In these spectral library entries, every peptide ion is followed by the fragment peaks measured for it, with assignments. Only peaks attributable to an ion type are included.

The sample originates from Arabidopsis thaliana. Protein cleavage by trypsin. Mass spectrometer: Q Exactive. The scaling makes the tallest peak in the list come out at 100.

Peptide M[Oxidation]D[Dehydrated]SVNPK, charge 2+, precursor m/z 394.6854
129.103|100 (y1-H2O)
130.087|29 (y1-NH3)
147.113|50 (y1)
226.157|21 (y2-H2O)
244.166|66 (y2)
245.061|7 (b2)
332.093|6 (b3)
341.187|8 (y3-NH3)
431.163|21 (b4)
517.214|18 (a5)
528.182|5 (b5-NH3)
544.314|25 (y5)
545.205|97 (b5)
How sure: good, 90%